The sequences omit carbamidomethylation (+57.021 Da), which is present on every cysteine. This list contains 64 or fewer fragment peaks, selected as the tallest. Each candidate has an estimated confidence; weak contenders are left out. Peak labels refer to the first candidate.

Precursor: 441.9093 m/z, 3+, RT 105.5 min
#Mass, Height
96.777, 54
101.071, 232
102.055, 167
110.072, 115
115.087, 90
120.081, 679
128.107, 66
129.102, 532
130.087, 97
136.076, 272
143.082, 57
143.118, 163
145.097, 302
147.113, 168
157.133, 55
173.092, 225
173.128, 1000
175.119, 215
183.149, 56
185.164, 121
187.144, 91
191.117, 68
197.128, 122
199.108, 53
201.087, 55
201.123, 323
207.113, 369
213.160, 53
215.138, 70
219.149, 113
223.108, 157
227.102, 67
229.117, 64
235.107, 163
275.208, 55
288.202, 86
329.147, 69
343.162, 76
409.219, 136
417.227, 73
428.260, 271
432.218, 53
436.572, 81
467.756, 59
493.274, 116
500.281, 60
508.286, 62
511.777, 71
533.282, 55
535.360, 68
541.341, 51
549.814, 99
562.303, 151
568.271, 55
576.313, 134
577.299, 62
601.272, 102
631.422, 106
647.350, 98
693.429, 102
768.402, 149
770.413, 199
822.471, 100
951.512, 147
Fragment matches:
102.055 → immonium E
120.081 → immonium F
129.102 → y1-H2O
130.087 → y1-NH3
147.113 → y1
173.128 → a2
201.123 → b2
275.208 → y2
511.777 → y9^2
535.360 → y4
562.303 → y10^2
693.429 → y6
822.471 → y7
951.512 → y8
Peptide: TVTAEESAFLKK
Reliability: high
Calculated mass: 1322.7082 Da | Precursor mass error: -1.6 ppm | Cleavages seen: 8 of 11 | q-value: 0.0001 | Neutral mass: 1322.706 Da | Residues the ladder does not order: T1-V2, S7-A8, F9-L10

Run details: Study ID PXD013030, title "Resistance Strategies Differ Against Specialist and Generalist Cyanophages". Sample conditions: organism: Synechococcus; treatment: cyanophage infection. The proteins underwent trypsin digestion. The mass spectrometer used was Q Exactive, with HCD as the fragmentation method.